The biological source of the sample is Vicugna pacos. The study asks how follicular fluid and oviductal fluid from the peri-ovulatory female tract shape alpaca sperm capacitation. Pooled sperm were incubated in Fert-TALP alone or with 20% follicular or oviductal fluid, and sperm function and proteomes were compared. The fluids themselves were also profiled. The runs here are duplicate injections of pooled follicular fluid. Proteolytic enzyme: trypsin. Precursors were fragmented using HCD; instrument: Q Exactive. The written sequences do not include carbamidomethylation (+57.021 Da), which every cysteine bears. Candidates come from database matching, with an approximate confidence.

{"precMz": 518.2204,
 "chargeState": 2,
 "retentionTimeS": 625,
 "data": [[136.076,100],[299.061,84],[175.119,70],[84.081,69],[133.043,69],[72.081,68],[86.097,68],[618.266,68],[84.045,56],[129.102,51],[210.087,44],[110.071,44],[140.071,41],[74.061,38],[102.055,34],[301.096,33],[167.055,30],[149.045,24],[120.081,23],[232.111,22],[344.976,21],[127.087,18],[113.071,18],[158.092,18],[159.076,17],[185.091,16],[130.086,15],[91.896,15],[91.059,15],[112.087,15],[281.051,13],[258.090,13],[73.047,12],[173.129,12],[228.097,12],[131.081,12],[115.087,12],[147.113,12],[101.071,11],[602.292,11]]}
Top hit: ASCVPCADR
Match confidence: 65%
Close rivals: none in contention
Observed mass: 1034.426 Da
Fragment annotation: imm(V) at 72.081 | imm(R-NH3) at 112.087 | a2 at 131.081 | imm(C(cam)) at 133.043 | y1-NH3 at 158.092 | b2 at 159.076 | y1 at 175.119 | b3-H2O at 301.096 | y5 at 618.266